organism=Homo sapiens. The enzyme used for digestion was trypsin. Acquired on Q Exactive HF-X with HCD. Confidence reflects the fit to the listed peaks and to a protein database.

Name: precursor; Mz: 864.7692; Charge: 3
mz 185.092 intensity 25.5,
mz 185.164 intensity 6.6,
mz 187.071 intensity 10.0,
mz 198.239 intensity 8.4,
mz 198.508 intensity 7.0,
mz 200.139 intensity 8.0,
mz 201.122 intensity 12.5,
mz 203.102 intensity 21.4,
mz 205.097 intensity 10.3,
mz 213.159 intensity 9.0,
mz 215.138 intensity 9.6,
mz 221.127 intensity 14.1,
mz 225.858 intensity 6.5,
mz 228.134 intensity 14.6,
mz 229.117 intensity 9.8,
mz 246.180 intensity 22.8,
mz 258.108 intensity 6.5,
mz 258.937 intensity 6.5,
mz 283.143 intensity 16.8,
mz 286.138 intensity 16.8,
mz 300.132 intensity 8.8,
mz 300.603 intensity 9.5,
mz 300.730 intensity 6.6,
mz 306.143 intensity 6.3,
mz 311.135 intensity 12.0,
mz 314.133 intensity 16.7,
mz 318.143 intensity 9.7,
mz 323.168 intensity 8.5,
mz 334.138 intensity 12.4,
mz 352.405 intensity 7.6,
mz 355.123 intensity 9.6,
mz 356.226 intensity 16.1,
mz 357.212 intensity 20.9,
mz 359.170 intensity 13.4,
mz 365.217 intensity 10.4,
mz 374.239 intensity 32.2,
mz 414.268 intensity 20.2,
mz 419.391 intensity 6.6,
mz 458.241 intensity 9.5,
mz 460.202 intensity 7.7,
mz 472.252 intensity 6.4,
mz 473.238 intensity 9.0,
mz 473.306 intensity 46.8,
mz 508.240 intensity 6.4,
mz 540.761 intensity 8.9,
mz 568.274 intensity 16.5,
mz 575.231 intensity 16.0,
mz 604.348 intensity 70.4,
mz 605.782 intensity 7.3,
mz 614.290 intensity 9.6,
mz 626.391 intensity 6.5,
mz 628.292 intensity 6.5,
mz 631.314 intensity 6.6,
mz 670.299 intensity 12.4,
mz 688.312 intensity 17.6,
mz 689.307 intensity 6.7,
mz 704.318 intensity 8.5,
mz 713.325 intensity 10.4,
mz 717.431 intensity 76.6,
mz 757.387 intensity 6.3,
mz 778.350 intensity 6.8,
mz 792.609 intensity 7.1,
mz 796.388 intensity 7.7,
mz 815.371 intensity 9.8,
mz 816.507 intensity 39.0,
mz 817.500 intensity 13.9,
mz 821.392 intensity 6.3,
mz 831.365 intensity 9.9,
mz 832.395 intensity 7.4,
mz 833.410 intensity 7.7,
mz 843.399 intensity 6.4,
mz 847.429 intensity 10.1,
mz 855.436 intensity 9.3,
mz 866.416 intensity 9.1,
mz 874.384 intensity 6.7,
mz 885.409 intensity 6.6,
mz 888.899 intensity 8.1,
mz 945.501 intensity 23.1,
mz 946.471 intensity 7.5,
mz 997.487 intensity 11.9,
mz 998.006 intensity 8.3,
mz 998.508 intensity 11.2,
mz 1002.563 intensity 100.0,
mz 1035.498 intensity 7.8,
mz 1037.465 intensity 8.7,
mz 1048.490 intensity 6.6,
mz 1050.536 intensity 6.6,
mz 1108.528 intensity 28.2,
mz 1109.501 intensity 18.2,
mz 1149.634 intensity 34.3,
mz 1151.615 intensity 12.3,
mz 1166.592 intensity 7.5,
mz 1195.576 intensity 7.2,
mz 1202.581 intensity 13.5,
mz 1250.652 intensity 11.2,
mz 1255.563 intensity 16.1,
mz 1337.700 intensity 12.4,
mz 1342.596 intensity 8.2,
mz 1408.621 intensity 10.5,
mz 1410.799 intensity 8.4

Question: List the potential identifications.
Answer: TTEQDLKEYFSTFGEVLMVQVK 99%

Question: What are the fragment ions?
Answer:
y9: 1002.563
y6: 717.431
y5: 604.348
y4: 473.306
y7: 816.507
y10: 1149.634
y3: 374.239
b2-H2O: 185.092
y2: 246.180
b2: 203.102
y3-NH3: 357.212
b6: 688.312
GEV internal: 286.138
YF-CO internal: 283.143
b3-H2O: 314.133
KEYF internal: 568.274
y3-H2O: 356.226
b5: 575.231
VQ internal: 228.134
DL-CO internal: 201.122
b6-H2O: 670.299
FGE internal: 334.138
y12: 1337.700
YF internal: 311.135
b12-H2O^2: 713.325
FG internal: 205.097
GE internal: 187.071
b14-H2O^2: 815.371
DL internal: 229.117
MVQV internal: 458.241
VL internal: 213.159
EVLM internal: 473.238
b11: 1342.596
b15^2: 888.899
VQ-CO internal: 200.139
b4: 460.202
VL-CO internal: 185.164
EQ internal: 258.108
b10^2: 628.292
TFG internal: 306.143

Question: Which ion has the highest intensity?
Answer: m/z 1002.563 is identified as y9, representing the last 9 residues (GEVLMVQVK), charge 1+.

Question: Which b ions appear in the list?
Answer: b2, b4, b5, b6, b10, b11 and b15.

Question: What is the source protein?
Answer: TAR DNA-binding protein 43 (TARDBP, Q13148), residues 115 to 136.